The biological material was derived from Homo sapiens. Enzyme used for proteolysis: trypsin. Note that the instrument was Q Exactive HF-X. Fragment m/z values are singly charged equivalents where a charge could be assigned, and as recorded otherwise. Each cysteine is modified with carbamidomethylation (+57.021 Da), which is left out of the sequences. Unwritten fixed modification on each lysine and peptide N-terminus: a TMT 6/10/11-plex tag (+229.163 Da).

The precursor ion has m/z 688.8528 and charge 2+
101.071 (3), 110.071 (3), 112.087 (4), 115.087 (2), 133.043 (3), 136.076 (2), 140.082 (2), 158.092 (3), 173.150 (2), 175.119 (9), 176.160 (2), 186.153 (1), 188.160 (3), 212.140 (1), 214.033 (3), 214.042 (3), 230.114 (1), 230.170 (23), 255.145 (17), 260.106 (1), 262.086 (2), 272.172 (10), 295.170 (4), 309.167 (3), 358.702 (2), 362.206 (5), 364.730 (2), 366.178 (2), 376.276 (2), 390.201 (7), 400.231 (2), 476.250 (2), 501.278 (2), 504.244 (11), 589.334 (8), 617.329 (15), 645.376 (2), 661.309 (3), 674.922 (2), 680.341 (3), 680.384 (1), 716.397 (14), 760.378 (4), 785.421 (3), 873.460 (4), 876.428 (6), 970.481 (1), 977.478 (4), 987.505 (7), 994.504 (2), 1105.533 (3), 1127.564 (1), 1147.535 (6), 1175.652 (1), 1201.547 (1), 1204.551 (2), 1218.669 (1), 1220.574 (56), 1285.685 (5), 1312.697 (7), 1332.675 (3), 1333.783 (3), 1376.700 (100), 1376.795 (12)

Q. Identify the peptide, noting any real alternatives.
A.
- CNIVCTQPR: very strong

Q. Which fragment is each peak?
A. 1376.700 prec, 230.170 whole tag, 255.145 y2-NH3, 617.329 b3, 716.397 b4, 504.244 b2, 272.172 y2, 175.119 y1, 589.334 a3, 987.505 y8, 390.201 b1, 876.428 b5, 362.206 a1, 760.378 y6, 977.478 b6, 873.460 y7, 112.087 immonium R-NH3, 1105.533 b7, 661.309 y5, 158.092 y1-NH3, 680.341 prec-NH3^2+, 133.043 immonium C(cam), 101.071 immonium Q, 400.231 y3, 501.278 y4, 476.250 a2, 970.481 y8-NH3

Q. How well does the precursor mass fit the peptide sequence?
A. The theoretical value, m/z 688.8524, yields a relative error of +0.5 ppm.

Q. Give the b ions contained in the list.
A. b1, b2, b3, b4, b5, b6 and b7.

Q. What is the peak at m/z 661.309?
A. Peak m/z 661.309 -> y5: the last 5 residues (CTQPR), charge 1+.

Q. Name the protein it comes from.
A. ATP-dependent RNA helicase DHX29 (DHX29, Q7Z478), residues 623 to 631.